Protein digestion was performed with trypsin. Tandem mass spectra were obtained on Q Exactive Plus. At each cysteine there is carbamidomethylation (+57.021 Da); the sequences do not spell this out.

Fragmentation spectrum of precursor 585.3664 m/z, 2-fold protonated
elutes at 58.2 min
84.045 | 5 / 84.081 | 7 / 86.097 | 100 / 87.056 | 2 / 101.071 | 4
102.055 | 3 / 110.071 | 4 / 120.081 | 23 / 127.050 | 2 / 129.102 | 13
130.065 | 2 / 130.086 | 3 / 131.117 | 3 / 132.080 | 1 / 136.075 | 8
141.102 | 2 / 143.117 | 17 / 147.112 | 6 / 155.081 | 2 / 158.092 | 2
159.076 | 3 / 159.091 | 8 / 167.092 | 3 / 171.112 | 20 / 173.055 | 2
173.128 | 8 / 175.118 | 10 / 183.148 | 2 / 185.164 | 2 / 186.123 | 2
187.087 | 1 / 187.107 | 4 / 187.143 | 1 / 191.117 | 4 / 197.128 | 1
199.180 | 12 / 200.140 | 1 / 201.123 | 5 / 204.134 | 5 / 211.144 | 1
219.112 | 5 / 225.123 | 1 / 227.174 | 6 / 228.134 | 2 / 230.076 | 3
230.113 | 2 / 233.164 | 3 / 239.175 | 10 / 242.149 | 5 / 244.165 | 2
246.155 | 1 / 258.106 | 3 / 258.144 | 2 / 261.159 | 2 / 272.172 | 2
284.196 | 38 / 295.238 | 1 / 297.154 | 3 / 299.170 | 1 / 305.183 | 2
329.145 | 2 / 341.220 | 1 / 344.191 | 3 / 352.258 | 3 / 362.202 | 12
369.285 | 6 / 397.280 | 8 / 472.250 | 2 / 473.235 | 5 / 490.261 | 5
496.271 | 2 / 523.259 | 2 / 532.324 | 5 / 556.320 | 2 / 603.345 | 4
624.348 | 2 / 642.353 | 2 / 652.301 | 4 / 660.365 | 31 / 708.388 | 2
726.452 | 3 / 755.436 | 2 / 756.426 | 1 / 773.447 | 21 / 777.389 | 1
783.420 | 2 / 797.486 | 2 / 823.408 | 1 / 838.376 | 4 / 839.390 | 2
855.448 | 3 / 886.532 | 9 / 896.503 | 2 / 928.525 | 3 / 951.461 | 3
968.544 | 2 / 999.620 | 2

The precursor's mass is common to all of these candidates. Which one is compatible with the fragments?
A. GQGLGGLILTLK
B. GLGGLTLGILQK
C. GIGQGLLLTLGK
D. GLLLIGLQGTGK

Option D, GLLLIGLQGTGK.

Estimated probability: 99%
Ions assigned: Imm-L/I (86.097) | b3 (284.196) | y7 (660.365) | y8 (773.447) | b2 (171.112) | a2 (143.117) | y1-H2O (129.102) | internal-LL-CO (199.180) | y4 (362.202) | y9 (886.532) | b4 (397.280) | Imm-K-NH3 (84.081) | internal-LL (227.174) | a4 (369.285) | y1 (147.112) | internal-LQ (242.149) | Imm-Q-NH3 (84.045) | y5-NH3 (473.235) | y5 (490.261) | y2 (204.134) | y6 (603.345) | Imm-Q (101.071) | y2-NH3 (187.107) | y4-H2O (344.191) | internal-GT (159.076) | y1-NH3 (130.086) | y3 (305.183) | y5-H2O (472.250) | y8-H2O (755.436) | y10 (999.620) | y7-H2O (642.353) | y2-H2O (186.123) | internal-GLQ (299.170) | y8-NH3 (756.426)